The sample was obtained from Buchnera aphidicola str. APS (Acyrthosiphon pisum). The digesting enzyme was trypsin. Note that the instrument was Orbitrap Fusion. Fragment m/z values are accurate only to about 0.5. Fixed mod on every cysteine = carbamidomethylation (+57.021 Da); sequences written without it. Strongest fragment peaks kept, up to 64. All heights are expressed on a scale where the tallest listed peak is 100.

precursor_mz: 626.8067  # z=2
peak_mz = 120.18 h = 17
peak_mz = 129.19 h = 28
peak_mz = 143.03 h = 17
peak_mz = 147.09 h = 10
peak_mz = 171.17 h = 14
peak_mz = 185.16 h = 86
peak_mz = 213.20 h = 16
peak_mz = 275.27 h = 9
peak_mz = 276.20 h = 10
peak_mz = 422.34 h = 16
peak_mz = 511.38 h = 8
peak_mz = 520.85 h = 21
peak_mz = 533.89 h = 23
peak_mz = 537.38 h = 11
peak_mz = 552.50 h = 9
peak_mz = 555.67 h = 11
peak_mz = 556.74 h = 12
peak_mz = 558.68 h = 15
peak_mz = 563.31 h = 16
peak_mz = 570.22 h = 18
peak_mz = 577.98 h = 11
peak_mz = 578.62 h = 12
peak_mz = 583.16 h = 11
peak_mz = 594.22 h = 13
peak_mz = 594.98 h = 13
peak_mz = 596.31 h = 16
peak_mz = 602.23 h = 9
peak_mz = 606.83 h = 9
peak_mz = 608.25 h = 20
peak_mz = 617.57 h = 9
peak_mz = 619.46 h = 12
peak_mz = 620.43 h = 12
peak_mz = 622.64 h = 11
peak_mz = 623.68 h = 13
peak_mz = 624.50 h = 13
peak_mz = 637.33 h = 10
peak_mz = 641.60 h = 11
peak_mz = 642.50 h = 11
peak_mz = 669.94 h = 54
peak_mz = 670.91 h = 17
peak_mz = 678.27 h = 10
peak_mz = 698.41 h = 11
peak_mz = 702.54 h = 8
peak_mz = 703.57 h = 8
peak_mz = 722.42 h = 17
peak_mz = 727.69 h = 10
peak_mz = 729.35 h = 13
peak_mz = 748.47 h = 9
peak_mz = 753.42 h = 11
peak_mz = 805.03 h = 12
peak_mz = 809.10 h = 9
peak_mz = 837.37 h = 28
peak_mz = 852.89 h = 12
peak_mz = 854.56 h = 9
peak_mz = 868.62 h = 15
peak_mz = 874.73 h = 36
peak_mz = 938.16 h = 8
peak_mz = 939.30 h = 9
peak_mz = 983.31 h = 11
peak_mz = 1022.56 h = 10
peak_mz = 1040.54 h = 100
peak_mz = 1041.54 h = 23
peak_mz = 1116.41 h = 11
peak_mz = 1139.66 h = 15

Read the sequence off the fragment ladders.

Precursor m/z = 626.8067, charge = 2+, neutral mass = 1251.599 Da.

y series, read from the C-terminus, beginning at water plus a proton (19.018):
y1 147.09: +128.07 = K/Q
y2 275.27: +128.18 = K/Q
y3 422.34: +147.07 = F
y4 537.38: +115.04 = D
y5 624.50: +87.12 = S
y6 753.42: +128.92 = E
y7 868.62: +115.20 = D
y9 1040.54: +171.92 = a gap, perhaps A + T, or D + G
y10 1139.66: +99.12 = V
Mass difference, last y ion to MH+: 112.95 = L/I

Reading, N- to C-terminus: LV[171.92]DESDF(K/Q)(K/Q) (unresolved stretches are given as masses). L = Leu or Ile.

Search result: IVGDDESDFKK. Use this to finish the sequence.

171.92: GD, 172.048 by calculation
The peptide's calculated mass is 1251.598 Da.

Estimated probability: 99%
Matched peaks:
147.09,y1
275.27,y2
422.34,y3
537.38,y4
624.50,y5
753.42,y6
868.62,y7
1040.54,y9
520.85,y9^2
1139.66,y10
213.20,b2
129.19,y1-18
1022.56,y9-18
698.41,b7-18
185.16,a2
120.18,imm. F
1041.54,y9 iso1